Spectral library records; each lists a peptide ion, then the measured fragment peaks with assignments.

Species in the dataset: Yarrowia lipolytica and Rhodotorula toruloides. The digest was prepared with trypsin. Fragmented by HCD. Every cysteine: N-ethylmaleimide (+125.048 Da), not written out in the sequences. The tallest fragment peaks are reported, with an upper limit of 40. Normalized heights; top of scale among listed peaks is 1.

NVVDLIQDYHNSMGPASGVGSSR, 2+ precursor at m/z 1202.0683
133.558[0.231], 133.571[0.117], 178.317[0.140], 186.122[0.130] "a2", 214.117[0.176] "b2", 313.185[0.109] "b3", 406.203[0.176] "y4", 428.213[0.229] "b4", 442.227[0.060], 505.273[0.060] "y5"
541.297[0.221] "b5", 562.291[0.107] "y6", 649.324[0.144] "y7", 654.379[0.179] "b6", 817.412[0.193] "y9", 874.435[0.405] "y10", 875.386[0.116] "y17^2", 897.464[0.131] "b8", 931.929[0.091] "y18^2", 988.467[0.293] "y19^2"
1005.482[0.163] "y11", 1037.462[0.060] "y20-NH3^2", 1045.984[0.150] "y20^2", 1092.508[0.241] "y12", 1095.512[0.249] "y21^2", 1184.548[0.126], 1193.065[0.427] "parent-H2O^2", 1193.557[1.000] "parent-NH3^2", 1197.586[0.170] "b10", 1206.549[0.449] "y13"
1311.637[0.129] "b11", 1343.614[0.384] "y14", 1506.677[0.379] "y15", 1529.719[0.126] "b13", 1586.726[0.095] "b14", 1621.712[0.245] "y16", 1749.762[0.273] "y17", 1754.811[0.094] "b16", 1862.844[0.107] "y18", 1997.873[0.056]
Chance of being right: 99%

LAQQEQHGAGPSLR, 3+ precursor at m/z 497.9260
110.070[0.094] "imm(H)", 157.132[0.302] "a2", 175.118[0.063] "y1", 185.127[0.193] "b2", 200.102[0.046] "int AQ", 223.154[0.083], 225.097[0.050], 240.097[0.062], 251.149[0.078], 397.716[0.143] "y8^2"
424.873[0.046], 430.548[0.236], 436.552[0.063] "y12^3", 452.741[0.049] "y9-H2O^2", 453.233[0.059] "y9-NH3^2", 472.287[0.090] "y4", 488.722[0.049], 517.262[0.080] "y10-H2O^2", 526.267[0.128] "y10^2", 529.307[0.165] "y5"
581.291[0.207] "y11-H2O^2", 581.783[0.292] "y11-NH3^2", 590.296[0.287] "y11^2", 600.345[0.096] "y6", 607.318[0.045], 634.255[0.046], 636.807[0.126], 637.299[0.075], 645.320[0.482] "y12-H2O^2", 645.812[0.800] "y12-NH3^2"
654.325[0.400] "y12^2", 657.366[0.360] "y7", 672.326[0.166], 681.331[0.073], 689.844[1.000] "y13^2", 744.423[0.151], 770.475[0.054], 794.425[0.193] "y8", 922.484[0.080] "y9", 1051.524[0.085] "y10"
Chance of being right: 99%